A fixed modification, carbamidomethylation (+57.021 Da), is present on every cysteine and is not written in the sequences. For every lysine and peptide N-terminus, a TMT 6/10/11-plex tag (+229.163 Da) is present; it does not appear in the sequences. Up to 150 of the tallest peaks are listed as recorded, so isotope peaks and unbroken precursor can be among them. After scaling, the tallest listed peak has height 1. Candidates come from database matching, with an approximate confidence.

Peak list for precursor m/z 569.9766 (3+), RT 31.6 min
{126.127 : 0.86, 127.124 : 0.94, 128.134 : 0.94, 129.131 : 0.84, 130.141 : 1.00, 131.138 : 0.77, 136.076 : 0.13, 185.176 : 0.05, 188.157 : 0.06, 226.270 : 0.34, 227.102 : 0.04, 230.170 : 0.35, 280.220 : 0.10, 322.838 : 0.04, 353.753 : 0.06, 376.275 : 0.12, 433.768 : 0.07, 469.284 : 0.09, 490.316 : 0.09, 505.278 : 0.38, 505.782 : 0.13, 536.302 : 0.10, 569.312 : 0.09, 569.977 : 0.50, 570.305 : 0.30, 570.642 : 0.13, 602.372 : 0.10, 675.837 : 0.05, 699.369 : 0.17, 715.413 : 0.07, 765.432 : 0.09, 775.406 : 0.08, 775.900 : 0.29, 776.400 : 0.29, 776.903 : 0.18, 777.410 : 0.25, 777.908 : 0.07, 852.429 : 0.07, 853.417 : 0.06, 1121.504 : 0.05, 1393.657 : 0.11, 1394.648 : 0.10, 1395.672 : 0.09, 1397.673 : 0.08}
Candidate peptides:
- KFCDYCK, 95%
Molecular formula: C68[13C]12H125N14[15N]3O19S2
Calculated mass: 1706.9093 Da
Share of listed intensity explained: 68%
Protein match: WW domain-binding protein 4 (WBP4, O75554)
Fragment assignments: 130.141 (reporter) | 127.124 (reporter) | 128.134 (reporter) | 126.127 (reporter) | 129.131 (reporter) | 131.138 (reporter) | 569.977 (precursor+++) | 505.278 (b4++) | 230.170 (intact tag) | 699.369 (y3) | 136.076 (imm(Y)) | 505.782 (b4++ isotope) | 376.275 (y1) | 536.302 (y2) | 1121.504 (y6)

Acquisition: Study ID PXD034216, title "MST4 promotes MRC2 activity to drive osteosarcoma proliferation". The sample material stems from Homo sapiens. Protein digestion was performed with trypsin. Acquisition: HCD on Orbitrap Fusion.